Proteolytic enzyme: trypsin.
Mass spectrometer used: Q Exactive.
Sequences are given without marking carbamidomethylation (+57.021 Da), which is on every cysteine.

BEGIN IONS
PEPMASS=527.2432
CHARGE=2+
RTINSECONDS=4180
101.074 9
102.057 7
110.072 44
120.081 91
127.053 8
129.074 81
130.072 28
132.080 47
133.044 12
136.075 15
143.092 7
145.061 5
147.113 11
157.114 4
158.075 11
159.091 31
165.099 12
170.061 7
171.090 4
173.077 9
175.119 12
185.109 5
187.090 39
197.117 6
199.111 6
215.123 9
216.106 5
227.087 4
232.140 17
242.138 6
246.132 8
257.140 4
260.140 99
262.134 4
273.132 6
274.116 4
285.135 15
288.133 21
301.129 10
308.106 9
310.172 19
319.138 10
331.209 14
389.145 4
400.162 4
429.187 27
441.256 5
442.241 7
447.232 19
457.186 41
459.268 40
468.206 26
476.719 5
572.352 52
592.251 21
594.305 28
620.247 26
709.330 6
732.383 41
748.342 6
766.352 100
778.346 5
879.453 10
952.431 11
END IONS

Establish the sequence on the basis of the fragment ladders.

Since the precursor at m/z 527.2432 has charge 2+, its neutral mass is 1052.472 Da.

From a start of water plus a proton (19.018), the y ions read from the C-terminal end:
y1 147.113: +128.095 = K
y2 310.172: +163.059 = Y
y3 447.232: +137.060 = H
y4 594.305: +147.073 = F
y5 709.330: +115.025 = D
y6 766.352: +57.022 = G
y7 952.431: +186.079 = W
Gap from the last y ion to MH+: 101.05 = T

Peptide matched to the spectrum: TWGDFHYK, computed mass 1052.472 Da.

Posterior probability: 99%
Labelled peaks: 147.113 = y_1, 310.172 = y_2, 447.232 = y_3, 594.305 = y_4, 709.330 = y_5, 766.352 = y_6, 952.431 = y_7, 476.719 = y_7++, 288.133 = b_2, 748.342 = y_6-H2O, 468.206 = y_7-NH3++, 260.140 = a_2, 257.140 = internal FH-CO, 285.135 = internal FH, 301.129 = internal HY, 400.162 = internal DFH, 457.186 = internal GDFH, 110.072 = H immonium, 120.081 = F immonium, 136.075 = Y immonium, 159.091 = W immonium